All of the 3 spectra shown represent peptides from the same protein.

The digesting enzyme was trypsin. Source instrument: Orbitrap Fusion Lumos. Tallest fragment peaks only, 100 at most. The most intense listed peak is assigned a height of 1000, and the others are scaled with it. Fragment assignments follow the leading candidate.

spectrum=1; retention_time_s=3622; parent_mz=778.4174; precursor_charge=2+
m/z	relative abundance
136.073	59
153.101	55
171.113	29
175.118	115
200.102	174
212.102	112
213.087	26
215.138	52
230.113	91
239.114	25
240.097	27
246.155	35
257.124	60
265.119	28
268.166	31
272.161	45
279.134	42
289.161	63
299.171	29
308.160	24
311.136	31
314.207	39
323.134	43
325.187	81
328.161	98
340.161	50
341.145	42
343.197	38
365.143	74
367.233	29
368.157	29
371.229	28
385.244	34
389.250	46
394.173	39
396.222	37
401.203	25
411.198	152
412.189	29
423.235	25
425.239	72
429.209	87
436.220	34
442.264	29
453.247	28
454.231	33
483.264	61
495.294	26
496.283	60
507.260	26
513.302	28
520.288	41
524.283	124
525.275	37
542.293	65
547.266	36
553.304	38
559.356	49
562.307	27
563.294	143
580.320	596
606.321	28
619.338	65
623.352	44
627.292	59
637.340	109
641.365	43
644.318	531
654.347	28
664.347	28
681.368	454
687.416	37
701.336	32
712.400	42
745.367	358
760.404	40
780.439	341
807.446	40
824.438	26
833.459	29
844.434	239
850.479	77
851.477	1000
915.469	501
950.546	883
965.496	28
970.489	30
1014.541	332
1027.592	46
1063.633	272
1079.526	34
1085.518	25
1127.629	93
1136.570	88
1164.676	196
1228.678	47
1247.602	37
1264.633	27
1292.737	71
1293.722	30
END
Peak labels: 175.118 is y1 +R | 246.155 is y2 +A | 547.266 is y5 +PGM[+15.9949] | 644.318 is y6 +P | 745.367 is y7 +T | 844.434 is y8 +V | 915.469 is y9 +A | 1014.541 is y10 +V | 1127.629 is y11 +L | 1228.678 is y12 +T | 200.102 is b2 +AQ | 328.161 is b3 +Q | 429.209 is b4 +T | 542.293 is b5 +L | 641.365 is b6 +V | 712.400 is b7 +A | 483.264 is y5-CH4SO | 580.320 is y6-CH4SO | 627.292 is y6-NH3 | 681.368 is y7-CH4SO | 780.439 is y8-CH4SO | 851.477 is y9-CH4SO | 950.546 is y10-CH4SO | 1164.676 is y12-CH4SO | 606.321 is y12-NH3²⁺ | 1292.737 is y13-CH4SO | 311.136 is b3-NH3 | 411.198 is b4-H2O | 524.283 is b5-H2O | 623.352 is b6-H2O | 272.161 is int AVT | 314.207 is int TLV | 325.187 is int QTL-H2O | 343.197 is int QTL | 371.229 is int VAVT | 385.244 is int TLVA | 442.264 is int QTLV
Suggested sequence: AQQTLVAVTPPGM[+15.9949]AR
Probability: 99%
Another precursor seems to contribute: YEQGNDYQGITIR, charge 2, m/z 778.87; its peaks: 389.250 is y3 | 559.356 is y5 | 687.416 is y6 | 850.479 is y7 | 1136.570 is y10 | 1264.633 is y11

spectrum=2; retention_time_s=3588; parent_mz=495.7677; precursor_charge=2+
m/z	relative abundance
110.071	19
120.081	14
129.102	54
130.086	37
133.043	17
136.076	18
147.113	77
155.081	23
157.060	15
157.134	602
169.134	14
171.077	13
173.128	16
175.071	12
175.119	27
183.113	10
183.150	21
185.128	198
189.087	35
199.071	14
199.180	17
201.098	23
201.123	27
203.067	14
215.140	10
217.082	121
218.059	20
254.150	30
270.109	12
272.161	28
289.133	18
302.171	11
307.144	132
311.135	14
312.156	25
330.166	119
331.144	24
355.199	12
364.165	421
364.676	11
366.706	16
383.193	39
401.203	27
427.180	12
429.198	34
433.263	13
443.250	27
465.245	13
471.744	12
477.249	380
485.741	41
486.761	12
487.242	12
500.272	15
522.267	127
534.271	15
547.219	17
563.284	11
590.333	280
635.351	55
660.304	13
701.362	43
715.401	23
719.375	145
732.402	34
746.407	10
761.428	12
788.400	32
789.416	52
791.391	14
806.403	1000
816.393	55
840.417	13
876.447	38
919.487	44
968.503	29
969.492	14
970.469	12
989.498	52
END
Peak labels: 147.113 is y1 +K | 307.144 is y2 +C[+57.0215] | 364.165 is y3 +G | 477.249 is y4 +I | 590.333 is y5 +I | 719.375 is y6 +E | 806.403 is y7 +S | 919.487 is y8 +L | 185.128 is b2 +AL | 272.161 is b3 +S | 401.203 is b4 +E | 129.102 is y1-H2O | 130.086 is y1-NH3 | 289.133 is y2-H2O | 701.362 is y6-H2O | 788.400 is y7-H2O | 254.150 is b3-H2O | 383.193 is b4-H2O | 157.134 is a2 | 486.761 is p-H2O²⁺ | 173.128 is int LS-CO | 183.113 is int LS-H2O | 189.087 is int SE-CO | 199.071 is int SE-H2O | 201.123 is int LS | 217.082 is int SE | 218.059 is int GC[+57.0215] | 312.156 is int LSE-H2O | 330.166 is int LSE | 331.144 is int IGC[+57.0215] | 443.250 is int LSEI | 133.043 is Imm-C(cam)
Suggested sequence: ALSEIIGC[+57.0215]K
Probability: 99%

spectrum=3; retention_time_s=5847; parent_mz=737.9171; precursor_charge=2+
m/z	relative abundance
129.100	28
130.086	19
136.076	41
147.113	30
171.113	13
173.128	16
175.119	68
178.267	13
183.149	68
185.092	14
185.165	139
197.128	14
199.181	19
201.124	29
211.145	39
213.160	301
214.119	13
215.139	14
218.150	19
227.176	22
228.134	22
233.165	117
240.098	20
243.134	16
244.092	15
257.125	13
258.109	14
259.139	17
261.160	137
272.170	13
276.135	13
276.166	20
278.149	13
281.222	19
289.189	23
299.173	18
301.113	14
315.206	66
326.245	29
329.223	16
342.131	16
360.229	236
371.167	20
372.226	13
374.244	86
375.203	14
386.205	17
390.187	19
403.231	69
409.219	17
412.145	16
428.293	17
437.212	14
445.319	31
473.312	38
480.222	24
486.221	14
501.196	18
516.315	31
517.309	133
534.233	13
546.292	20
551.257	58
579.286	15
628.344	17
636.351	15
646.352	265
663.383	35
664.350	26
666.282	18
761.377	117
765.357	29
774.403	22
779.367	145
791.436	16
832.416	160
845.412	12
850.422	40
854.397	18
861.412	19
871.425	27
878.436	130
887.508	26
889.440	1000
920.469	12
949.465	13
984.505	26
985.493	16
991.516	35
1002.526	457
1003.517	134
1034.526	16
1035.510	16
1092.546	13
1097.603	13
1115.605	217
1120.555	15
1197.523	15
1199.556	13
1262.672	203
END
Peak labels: 175.119 is y1 +R | 276.166 is y2 +T | 517.309 is y5 +GAI | 646.352 is y6 +E | 761.377 is y7 +D | 832.416 is y8 +A | 889.440 is y9 +G | 1002.526 is y10 +L | 1115.605 is y11 +L | 1262.672 is y12 +F | 213.160 is b2 +VL | 360.229 is b3 +F | 473.312 is b4 +L | 259.139 is y2-NH3 | 372.226 is y3-NH3 | 628.344 is y6-H2O | 871.425 is y9-H2O | 984.505 is y10-H2O | 985.493 is y10-NH3 | 1097.603 is y11-H2O | 185.165 is a2 | 445.319 is a4 | 197.128 is int IT-H2O | 199.181 is int LL-CO | 215.139 is int IT | 227.176 is int LL | 233.165 is int LF-CO | 240.098 is int EGA-H2O | 244.092 is int GAD | 258.109 is int EGA | 261.160 is int LF | 374.244 is int LFL
Suggested sequence: VLFLLGADEGAITR
Probability: 99%
Another precursor seems to contribute: LGEHNIDVLEGNEQFINAAK, charge 3, m/z 737.71; its peaks: 147.113 is y1 | 171.113 is b2 | 218.150 is y2 | 289.189 is y3 | 403.231 is y4 | 437.212 is b4 | 516.315 is y5 | 551.257 is b5 | 663.383 is y6 | 779.367 is b7 | 791.436 is y7 | 878.436 is b8 | 991.516 is b9 | 1034.526 is y9

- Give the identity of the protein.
  Molybdopterin oxidoreductase domain-containing protein (g.22928, A0A1B6G8P4, Cuerna arida).

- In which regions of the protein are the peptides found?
  VLFLLGADEGAITR (160-173), AQQTLVAVTPPGMAR (219-233), ALSEIIGCK (241-249).

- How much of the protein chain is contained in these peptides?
  The peptides include 38 of the 344 residues of the protein (11%).